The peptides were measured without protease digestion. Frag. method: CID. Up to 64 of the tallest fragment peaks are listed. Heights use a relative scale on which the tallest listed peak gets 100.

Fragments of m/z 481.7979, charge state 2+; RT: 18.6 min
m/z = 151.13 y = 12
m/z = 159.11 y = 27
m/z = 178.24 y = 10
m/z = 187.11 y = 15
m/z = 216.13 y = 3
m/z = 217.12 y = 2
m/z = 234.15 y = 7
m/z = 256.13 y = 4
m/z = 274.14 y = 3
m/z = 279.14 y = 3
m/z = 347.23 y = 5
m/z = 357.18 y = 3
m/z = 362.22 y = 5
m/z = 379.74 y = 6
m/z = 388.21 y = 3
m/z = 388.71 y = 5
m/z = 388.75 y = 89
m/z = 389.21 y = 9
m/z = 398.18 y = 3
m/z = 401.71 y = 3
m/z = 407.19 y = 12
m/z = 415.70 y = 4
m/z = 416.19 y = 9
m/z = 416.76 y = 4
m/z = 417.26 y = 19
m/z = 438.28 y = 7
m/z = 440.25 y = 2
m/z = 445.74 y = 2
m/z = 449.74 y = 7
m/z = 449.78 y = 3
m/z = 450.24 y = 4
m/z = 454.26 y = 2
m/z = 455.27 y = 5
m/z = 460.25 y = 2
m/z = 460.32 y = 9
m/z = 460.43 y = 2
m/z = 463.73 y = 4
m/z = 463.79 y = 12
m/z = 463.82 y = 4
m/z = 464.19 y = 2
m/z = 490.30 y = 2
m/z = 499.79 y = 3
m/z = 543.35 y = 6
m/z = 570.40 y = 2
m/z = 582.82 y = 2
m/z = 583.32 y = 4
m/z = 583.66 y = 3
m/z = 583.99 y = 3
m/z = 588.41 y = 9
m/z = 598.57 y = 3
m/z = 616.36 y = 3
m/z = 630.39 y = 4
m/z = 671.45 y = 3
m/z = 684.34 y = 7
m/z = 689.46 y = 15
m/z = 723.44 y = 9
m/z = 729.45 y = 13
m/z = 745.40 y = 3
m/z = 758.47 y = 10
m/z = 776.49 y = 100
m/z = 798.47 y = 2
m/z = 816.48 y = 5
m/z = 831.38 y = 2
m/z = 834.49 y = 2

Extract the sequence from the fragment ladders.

Precursor m/z 481.7979 at 2+ works out to 961.581 Da neutral mass.

y ladder (C-terminus first), start = water + proton (19.018):
y2 234.15: +215.13 = a gap (could be K + S, in either order)
y3 347.23: +113.08 = L/I
y4 460.32: +113.09 = L/I
y5 588.41: +128.09 = K
y6 689.46: +101.05 = T
y7 776.49: +87.03 = S
Between the last y ion and the whole peptide (MH+): 186.10 = a gap (could be W, or S + V, in either order)

Series: b; read from: N-terminus; start: a proton (1.007):
b2 187.11: +186.10 = a gap (could be S + V, in either order)
b3 274.14: +87.03 = S
b? 616.36: +342.22 = an unresolved gap
b? 729.45: +113.09 = L/I
b? 816.48: +87.03 = S
Last b ion to MH+ minus water: 128.10 = K

Sequence with mass gaps: (186.10 Da)STKLLSK. Read L as L or I.

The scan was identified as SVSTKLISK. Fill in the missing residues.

Gap 186.10 -> SV (186.100)
Peptide mass: 961.581 Da (calculated).

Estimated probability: 99%
Marked peaks:
159.11: a2
187.11: b2
216.13: y2-H2O
217.12: y2-NH3
234.15: y2
256.13: b3-H2O
274.14: b3
347.23: y3
357.18: b4-H2O
379.74: y7-H2O^2
388.75: y7^2
438.28: y8^2
460.32: y4
570.40: y5-H2O
588.41: y5
616.36: b6
671.45: y6-H2O
689.46: y6
729.45: b7
758.47: y7-H2O
776.49: y7
798.47: b8-H2O
816.48: b8